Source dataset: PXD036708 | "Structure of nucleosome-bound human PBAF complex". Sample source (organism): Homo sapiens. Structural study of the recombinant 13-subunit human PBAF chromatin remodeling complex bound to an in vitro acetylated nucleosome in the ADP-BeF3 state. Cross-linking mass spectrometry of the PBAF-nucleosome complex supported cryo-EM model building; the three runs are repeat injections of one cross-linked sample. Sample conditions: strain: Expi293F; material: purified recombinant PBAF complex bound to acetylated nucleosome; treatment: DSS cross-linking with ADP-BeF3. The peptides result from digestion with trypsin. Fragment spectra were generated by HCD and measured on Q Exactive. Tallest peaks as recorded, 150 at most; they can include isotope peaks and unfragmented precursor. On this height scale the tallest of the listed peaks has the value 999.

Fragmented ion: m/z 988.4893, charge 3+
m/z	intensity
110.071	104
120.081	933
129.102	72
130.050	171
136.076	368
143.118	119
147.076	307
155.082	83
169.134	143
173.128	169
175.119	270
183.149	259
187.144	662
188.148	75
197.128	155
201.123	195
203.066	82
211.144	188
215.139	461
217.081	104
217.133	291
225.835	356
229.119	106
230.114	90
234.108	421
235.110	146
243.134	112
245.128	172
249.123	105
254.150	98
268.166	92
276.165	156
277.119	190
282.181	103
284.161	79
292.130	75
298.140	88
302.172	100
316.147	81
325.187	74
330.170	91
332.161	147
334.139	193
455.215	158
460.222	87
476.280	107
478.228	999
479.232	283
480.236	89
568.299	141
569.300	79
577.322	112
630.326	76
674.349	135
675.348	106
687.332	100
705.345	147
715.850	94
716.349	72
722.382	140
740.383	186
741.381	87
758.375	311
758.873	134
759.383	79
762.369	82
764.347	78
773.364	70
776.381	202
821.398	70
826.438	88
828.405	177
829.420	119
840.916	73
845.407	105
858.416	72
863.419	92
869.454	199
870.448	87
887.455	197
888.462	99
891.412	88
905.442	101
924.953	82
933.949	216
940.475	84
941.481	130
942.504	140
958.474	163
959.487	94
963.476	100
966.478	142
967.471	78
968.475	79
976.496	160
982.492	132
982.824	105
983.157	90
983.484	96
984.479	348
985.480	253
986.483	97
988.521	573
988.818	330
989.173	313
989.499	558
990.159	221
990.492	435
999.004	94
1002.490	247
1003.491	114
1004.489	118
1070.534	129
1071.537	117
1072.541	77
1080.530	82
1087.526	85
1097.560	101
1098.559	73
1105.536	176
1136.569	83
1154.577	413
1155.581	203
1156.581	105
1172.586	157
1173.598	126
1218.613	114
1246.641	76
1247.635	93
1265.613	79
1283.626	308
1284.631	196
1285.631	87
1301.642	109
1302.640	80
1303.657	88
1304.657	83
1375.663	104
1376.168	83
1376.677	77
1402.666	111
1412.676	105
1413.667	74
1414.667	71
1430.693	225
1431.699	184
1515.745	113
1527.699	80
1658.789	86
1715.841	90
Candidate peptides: unidentified
Measured neutral mass: 2962.446 Da